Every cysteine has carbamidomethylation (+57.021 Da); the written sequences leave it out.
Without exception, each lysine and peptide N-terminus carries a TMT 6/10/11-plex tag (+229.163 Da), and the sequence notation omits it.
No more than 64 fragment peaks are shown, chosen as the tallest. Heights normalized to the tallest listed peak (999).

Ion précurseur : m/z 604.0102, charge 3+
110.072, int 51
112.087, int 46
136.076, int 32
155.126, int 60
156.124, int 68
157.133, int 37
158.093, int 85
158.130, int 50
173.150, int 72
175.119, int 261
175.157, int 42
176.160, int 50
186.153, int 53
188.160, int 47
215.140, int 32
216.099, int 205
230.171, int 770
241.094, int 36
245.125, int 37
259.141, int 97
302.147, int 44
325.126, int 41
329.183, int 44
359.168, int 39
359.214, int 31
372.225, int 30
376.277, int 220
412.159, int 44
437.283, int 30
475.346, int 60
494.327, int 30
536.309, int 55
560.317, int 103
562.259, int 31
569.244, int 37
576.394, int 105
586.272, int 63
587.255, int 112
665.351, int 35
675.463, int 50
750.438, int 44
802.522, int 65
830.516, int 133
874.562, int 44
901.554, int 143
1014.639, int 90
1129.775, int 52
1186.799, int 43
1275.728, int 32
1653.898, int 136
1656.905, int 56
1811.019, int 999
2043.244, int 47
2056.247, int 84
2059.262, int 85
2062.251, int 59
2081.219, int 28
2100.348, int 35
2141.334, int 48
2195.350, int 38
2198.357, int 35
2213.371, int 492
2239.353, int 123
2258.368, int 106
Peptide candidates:
#1 KNEALMECK [probable]
Theoretical neutral mass: 1809.0097 Da | Precursor error: -0.5 ppm | Share of listed intensity explained: 24% | Backbone bonds with an ion: 6 of 8 | Taxon: Homo sapiens | Measured neutral mass: 1809.009 Da
Peak annotations: 230.171 [cleaved tag] | 376.277 [y1] | 536.309 [y2] | 665.351 [y3] | 802.522 [a3] | 830.516 [b3] | 901.554 [b4] | 1014.639 [b5]

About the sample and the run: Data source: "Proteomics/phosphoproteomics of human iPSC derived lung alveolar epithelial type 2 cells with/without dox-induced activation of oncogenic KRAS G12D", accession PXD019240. The sample was taken from Homo sapiens. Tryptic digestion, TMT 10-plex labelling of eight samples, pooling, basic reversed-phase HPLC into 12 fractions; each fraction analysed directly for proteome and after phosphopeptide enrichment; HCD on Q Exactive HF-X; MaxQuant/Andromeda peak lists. The sample: strain: iPSC line with NKX2-1 GFP and SFTPC tdTomato reporters; material: iPSC-derived alveolar epithelial type 2 cells; genotype: doxycycline-inducible KRAS G12D in AAVS1; extract: whole proteome; tmt mix: doxycycline vs vehicle. Proteins were subjected to digestion with trypsin. Analysis was carried out on Q Exactive HF-X. Where isotope peaks gave a fragment's charge, it was converted to its singly charged m/z.